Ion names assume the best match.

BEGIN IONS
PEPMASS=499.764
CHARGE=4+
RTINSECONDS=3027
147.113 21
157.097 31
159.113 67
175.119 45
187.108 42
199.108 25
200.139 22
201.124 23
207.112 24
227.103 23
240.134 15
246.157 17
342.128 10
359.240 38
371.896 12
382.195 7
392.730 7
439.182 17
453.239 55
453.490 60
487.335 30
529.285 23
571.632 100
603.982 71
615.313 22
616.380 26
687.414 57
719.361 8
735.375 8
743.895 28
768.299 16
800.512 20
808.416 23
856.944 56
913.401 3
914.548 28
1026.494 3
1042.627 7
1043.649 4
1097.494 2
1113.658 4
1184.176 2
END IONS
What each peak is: 175.119 = y1; 246.157 = y2; 359.240 = y3; 487.335 = y4; 616.380 = y5; 687.414 = y6; 914.548 = y8; 1042.627 = y9; 371.896 = y10 3+; 743.895 = y13 2+; 808.416 = y14 2+; 856.944 = y15 2+; 571.632 = y15 3+; 603.982 = y16 3+; 453.239 = y16 4+; 187.108 = b2; 159.113 = a2; 199.108 = internal PE-CO; 200.139 = internal AK; 227.103 = internal PE; 342.128 = internal PED; 439.182 = internal PPED; 453.490 = y16 4+ isotope
First choice: VSPPEDEEAKNLAEKLAR (confident, 99%)
Elemental formula: C85H142N24O31
Theoretical neutral mass: 1995.0273 Da
Backbone bonds with an ion: 13 of 17
Neutral mass: 1995.027 Da
Order not shown by the fragments: V1-S2, D6-E8, N11-L12

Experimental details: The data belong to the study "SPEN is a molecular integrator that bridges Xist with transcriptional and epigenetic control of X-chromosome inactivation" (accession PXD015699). The origin of the sample is Mus musculus. Digested with trypsin. Fragmentation: HCD; instrument: Q Exactive HF-X.